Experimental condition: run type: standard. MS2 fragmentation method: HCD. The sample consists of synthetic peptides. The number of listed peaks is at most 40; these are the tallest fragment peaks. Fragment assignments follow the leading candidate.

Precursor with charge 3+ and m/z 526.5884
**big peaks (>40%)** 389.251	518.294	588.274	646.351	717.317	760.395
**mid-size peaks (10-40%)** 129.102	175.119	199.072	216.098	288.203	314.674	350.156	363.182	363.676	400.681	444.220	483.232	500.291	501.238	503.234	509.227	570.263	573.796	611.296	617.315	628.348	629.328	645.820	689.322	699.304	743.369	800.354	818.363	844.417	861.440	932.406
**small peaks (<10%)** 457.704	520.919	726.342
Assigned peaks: {"y(1)": 175.119, "internal-TN": 216.098, "y(2)": 288.203, "y(5)-H2O^2": 314.674, "b(7)-H2O^2": 350.156, "y(3)": 389.251, "b(8)-H2O^2": 400.681, "b(4)": 444.220, "b(9)-H2O^2": 457.704, "b(5)-H2O": 483.232, "b(5)": 501.238, "y(4)": 518.294, "b(6)-H2O": 570.263, "b(6)": 588.274, "y(5)-NH3": 629.328, "y(5)": 646.351, "a(7)": 689.322, "b(7)-H2O": 699.304, "b(7)": 717.317, "y(6)-NH3": 743.369, "y(6)": 760.395, "b(8)-H2O": 800.354, "b(8)": 818.363, "y(7)-NH3": 844.417, "y(7)": 861.440, "b(9)": 932.406}
Interpretation: ERGTGSETNQETLR
How sure: 0.99
Modifications: none
Formula: C61H104N22O27
Mass error: -0.5 ppm
Share of listed intensity explained: 84%
Bonds covered: 10 of 13
Measured neutral mass: 1576.743 Da